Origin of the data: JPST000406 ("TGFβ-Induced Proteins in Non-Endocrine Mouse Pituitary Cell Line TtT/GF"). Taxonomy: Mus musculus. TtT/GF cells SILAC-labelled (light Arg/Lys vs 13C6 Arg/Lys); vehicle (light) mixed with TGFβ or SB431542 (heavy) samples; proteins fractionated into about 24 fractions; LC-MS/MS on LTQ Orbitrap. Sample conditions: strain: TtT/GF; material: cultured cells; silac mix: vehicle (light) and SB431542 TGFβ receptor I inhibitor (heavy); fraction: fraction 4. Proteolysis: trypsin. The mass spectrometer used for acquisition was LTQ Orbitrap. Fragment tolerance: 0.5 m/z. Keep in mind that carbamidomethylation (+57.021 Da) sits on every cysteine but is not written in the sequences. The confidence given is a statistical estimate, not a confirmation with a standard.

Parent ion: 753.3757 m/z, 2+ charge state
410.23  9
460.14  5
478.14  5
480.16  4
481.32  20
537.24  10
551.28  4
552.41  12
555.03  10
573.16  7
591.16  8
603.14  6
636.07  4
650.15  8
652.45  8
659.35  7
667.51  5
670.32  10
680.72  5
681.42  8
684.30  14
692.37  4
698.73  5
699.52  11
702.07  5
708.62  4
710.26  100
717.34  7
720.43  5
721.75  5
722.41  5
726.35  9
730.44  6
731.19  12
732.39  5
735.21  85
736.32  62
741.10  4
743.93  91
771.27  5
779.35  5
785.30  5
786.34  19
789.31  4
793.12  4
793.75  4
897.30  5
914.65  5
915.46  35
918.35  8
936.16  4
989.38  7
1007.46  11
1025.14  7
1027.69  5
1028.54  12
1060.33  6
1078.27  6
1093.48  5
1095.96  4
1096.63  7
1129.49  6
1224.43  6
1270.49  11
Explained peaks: 410.23: y(3) +QEK[+6.0201], 481.32: y(4) +A, 552.41: y(5) +A, 699.52: y(6) +F, 786.34: y(7) +S, 915.46: y(8) +E, 1028.54: y(9) +I, 1129.49: y(10) +T, 659.35: y(12)++ +TS, 710.26: y(13)++ +T, 478.14: b(5), 591.16: b(6) +I, 720.43: b(7) +E, 1096.63: b(11), 1224.43: b(12) +Q, 681.42: y(6)-H2O, 460.14: b(5)-H2O, 573.16: b(6)-H2O, 789.31: b(8)-H2O, 1007.46: b(10)-H2O, 692.37: a(7), 779.35: a(8), 743.93: prec-H2O++
Putative IDs:
  STTSTIESFAAQEK[+6.0201] [0.99]
Theoretical neutral mass: 1504.7352 Da; Precursor error: +1.1 ppm; Cleavages seen: 11 of 13; Organism: Mus musculus; Precursor neutral mass: 1504.737 Da; Residues the ladder does not order: T3-S4, E13-K14